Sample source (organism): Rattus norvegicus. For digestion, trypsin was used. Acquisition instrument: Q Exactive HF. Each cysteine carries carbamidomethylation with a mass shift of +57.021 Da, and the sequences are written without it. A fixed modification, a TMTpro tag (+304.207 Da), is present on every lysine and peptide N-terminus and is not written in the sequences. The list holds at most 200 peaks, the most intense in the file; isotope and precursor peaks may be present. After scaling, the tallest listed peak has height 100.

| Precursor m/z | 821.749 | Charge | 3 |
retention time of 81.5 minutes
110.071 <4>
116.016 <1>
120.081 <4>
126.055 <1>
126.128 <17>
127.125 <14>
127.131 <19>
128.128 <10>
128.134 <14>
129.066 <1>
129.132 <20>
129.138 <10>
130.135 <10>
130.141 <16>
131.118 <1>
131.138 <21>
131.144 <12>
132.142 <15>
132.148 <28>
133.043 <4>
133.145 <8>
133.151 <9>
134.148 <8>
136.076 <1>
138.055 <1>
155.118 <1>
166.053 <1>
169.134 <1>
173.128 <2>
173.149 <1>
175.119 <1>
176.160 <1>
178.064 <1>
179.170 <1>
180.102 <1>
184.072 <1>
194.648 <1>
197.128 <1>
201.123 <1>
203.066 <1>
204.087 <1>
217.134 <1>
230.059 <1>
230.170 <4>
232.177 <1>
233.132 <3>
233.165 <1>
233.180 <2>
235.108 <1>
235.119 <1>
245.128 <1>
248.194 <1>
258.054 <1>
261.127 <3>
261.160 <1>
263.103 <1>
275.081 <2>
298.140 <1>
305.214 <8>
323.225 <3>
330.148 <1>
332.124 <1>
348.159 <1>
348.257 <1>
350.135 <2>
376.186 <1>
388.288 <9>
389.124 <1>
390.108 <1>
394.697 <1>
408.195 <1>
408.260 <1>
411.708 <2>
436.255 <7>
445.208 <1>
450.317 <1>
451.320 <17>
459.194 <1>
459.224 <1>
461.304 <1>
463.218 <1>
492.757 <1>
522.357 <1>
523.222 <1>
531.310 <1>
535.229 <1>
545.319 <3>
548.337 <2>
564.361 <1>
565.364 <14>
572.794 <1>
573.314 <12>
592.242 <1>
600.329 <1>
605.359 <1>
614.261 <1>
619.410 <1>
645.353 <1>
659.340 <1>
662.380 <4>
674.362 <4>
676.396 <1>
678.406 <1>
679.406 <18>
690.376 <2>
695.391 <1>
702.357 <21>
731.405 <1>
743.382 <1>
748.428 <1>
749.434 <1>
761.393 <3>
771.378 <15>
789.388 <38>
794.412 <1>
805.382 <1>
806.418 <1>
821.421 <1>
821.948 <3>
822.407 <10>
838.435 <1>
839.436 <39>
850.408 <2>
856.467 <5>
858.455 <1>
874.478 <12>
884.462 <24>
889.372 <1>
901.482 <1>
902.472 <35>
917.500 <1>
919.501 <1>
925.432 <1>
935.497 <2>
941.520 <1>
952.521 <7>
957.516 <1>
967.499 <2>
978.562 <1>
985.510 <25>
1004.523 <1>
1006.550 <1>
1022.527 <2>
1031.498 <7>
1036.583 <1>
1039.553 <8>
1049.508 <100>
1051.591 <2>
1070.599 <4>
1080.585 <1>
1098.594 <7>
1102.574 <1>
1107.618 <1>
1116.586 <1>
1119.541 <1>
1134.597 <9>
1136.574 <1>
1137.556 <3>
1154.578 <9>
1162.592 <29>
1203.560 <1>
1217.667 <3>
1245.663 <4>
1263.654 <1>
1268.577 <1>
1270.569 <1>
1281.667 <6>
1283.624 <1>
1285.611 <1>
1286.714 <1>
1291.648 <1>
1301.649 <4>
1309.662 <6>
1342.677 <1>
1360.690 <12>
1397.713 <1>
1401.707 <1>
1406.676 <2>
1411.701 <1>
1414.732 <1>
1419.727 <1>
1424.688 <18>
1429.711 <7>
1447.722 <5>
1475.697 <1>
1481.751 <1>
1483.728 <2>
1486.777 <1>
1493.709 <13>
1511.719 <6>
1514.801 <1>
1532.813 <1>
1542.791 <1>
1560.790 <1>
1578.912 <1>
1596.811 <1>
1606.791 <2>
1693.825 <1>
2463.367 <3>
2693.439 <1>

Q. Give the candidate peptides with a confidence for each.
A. MHESLM(+15.99)LFDSICNNK
Est. probability: 99%
Could also be: none close

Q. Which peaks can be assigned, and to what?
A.
451.320  y1
565.364  y2
679.406  y3
839.436  y4
952.521  y5
1039.553  y6
1154.578  y7
1301.649  y8
1414.732  y9
436.255  b1
573.314  b2
702.357  b3
789.388  b4
902.472  b5
1049.508  b6
1162.592  b7
1309.662  b8
1424.688  b9
1511.719  b10
548.337  y2-NH3
662.380  y3-NH3
821.421  y4-H2O
411.708  y4-NH3^2
935.497  y5-NH3
1022.527  y6-NH3
1136.574  y7-H2O
1137.556  y7-NH3
1397.713  y9-NH3
771.378  b4-H2O
884.462  b5-H2O
985.510  b6-CH4SO
1031.498  b6-H2O
1098.594  b7-CH4SO
572.794  b7-H2O^2
1245.663  b8-CH4SO
1291.648  b8-H2O
1360.690  b9-CH4SO
1406.676  b9-H2O
1447.722  b10-CH4SO
1493.709  b10-H2O
1606.791  b11-H2O
408.260  a1
545.319  a2
674.362  a3
761.393  a4
874.478  a5
1134.597  a7
1281.667  a8
1483.728  a10
173.128  int SL-CO
201.123  int SL
203.066  int DS
233.132  int LM(+15.99)-CO
233.165  int LF-CO
235.108  int FD-CO
261.127  int LM(+15.99)
261.160  int LF
263.103  int FD
275.081  int CN
330.148  int SLM(+15.99)-H2O
332.124  int FDS-H2O
348.159  int SLM(+15.99)
350.135  int FDS
376.186  int LFD
389.124  int CNN
408.195  int M(+15.99)LF
463.218  int LFDS
523.222  int M(+15.99)LFD
110.071  Imm-H
120.081  Imm-F
133.043  Imm-C(cam)
305.214  tag ion
126.128  tag reporter
127.125  tag reporter
127.131  tag reporter
128.128  tag reporter
128.134  tag reporter
129.132  tag reporter
129.138  tag reporter
130.135  tag reporter
130.141  tag reporter
131.138  tag reporter
131.144  tag reporter
132.142  tag reporter
132.148  tag reporter
133.145  tag reporter
133.151  tag reporter
134.148  tag reporter

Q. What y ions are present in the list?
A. y1, y2, y3, y4, y5, y6, y7, y8 and y9.